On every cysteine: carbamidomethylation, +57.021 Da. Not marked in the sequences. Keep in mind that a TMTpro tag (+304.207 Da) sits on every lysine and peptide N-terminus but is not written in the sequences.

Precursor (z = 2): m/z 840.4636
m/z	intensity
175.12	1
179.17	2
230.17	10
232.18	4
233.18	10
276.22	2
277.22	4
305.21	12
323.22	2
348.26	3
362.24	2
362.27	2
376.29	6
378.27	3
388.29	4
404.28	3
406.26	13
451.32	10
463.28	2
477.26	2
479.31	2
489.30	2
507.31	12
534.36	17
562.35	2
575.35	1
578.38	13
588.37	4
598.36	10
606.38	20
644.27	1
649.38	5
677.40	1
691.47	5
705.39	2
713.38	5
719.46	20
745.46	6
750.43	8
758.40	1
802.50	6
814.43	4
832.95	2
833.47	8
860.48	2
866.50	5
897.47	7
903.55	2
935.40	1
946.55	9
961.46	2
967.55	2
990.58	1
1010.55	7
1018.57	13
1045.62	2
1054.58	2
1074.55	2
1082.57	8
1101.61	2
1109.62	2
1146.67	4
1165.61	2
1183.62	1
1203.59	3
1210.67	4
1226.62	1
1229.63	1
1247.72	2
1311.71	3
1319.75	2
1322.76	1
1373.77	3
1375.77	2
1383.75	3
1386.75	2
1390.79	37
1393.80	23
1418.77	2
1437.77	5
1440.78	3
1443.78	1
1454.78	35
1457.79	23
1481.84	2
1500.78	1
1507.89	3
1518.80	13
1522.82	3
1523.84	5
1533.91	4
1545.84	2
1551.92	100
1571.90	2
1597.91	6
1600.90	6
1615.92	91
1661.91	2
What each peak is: 305.21 intact tag; 378.27 a1; 406.26 b1; 451.32 y1; 479.31 a2; 489.30 b2-18; 507.31 b2; 534.36 y2-64; 578.38 a3; 588.37 b3-18; 598.36 y2; 606.38 b3; 649.38 y3-64; 691.47 a4; 713.38 y3; 719.46 b4; 750.43 y4-64; 802.50 b5-64; 814.43 y4; 866.50 b5; 897.47 y5-64; 903.55 b6-64; 961.46 y5; 967.55 b6; 1010.55 y6-64; 1018.57 b7-64; 1054.58 a7; 1074.55 y6; 1082.57 b7; 1109.62 y7-64; 1165.61 b8-64; 1210.67 y8-64
Candidate peptides:
#1 TTVLM(ox)TDM(ox)K: secure, 99%
Mods: oxidation on M5 and oxidation on M8 | Mass error: -0.3 ppm | Matched intensity: 32% | Order taken from the database: none

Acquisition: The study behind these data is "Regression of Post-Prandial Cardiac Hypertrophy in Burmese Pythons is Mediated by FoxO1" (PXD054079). Derived from Python bivittatus. Recorded for this sample: material: heart ventricle tissue; mixed: pooled feeding timepoints (TMT multiplex). Protease: trypsin. MS instrument: Q Exactive HF-X. The software merged each recognised isotope cluster into one peak at charge 1.